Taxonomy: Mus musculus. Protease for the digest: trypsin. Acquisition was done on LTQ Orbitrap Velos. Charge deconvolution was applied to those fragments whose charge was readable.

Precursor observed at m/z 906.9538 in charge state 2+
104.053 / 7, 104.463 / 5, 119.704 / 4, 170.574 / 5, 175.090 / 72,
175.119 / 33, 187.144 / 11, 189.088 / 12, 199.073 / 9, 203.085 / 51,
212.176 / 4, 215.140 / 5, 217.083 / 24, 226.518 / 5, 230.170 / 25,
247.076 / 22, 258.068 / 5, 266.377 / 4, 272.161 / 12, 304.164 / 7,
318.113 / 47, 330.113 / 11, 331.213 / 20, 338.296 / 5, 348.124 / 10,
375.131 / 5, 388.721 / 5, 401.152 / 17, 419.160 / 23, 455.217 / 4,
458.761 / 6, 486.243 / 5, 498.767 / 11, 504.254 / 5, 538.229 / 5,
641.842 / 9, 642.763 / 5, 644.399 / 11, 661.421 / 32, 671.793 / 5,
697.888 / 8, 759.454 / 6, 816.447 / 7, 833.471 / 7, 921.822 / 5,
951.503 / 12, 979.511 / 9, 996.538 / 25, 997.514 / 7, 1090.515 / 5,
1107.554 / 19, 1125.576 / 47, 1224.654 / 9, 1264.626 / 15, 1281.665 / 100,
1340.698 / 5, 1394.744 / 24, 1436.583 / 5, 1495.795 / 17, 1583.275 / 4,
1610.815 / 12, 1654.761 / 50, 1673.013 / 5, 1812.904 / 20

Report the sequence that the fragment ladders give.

The precursor ion at m/z 906.9538 carries charge 2+, so its neutral mass is 1811.893 Da.

Series: y; read from: C-terminus; start: water plus a proton (19.018):
y1 175.119: +156.101 = R
y2 304.164: +129.045 = E
y3 661.421: +357.257 = K(+229.16)
y5 833.471: +172.050 = possibly D + G
y6 996.538: +163.067 = Y
y7 1125.576: +129.038 = E
y8 1224.654: +99.078 = V
y9 1281.665: +57.011 = G
y10 1394.744: +113.079 = L/I
y11 1495.795: +101.051 = T
y12 1610.815: +115.020 = D
Intact peptide (MH+) less the final y ion: 202.09 = possibly A + M, or T + T

From a start of one proton (1.007), the b ions read from the N-terminal end:
b2 203.085: +202.078 = possibly A + M, or D + S, or T + T
b3 318.113: +115.028 = D
b4 419.160: +101.047 = T

From these steps alone: (202.078 Da)DTLGVEY(172.050 Da)K[TMT6plex]ER. I and L are not distinguished.

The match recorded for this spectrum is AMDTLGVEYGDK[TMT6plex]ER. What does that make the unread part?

202.078: AM, 202.078 by calculation
172.050: GD, 172.048 by calculation
The whole peptide comes to 1811.893 Da, against 1811.893 measured.

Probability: 99%
Fragment ions: 104.053 [imm(M)]; 175.090 [a(2)]; 175.119 [y(1)]; 187.144 [internal TL-CO]; 189.088 [internal DT-CO]; 199.073 [internal DT-H2O]; 203.085 [b(2)]; 215.140 [internal TL]; 217.083 [internal DT]; 230.170 [tag ion]; 247.076 [internal MD]; 272.161 [internal TLG]; 304.164 [y(2)]; 318.113 [b(3)]; 330.113 [internal MDT-H2O]; 348.124 [internal MDT]; 401.152 [b(4)-H2O]; 419.160 [b(4)]; 644.399 [y(3)-NH3]; 661.421 [y(3)]; 816.447 [y(5)-NH3]; 833.471 [y(5)]; 979.511 [y(6)-NH3]; 996.538 [y(6)]; 1125.576 [y(7)]; 1224.654 [y(8)]; 1281.665 [y(9)]; 1394.744 [y(10)]; 1495.795 [y(11)]; 1610.815 [y(12)]; 1812.904 [prec]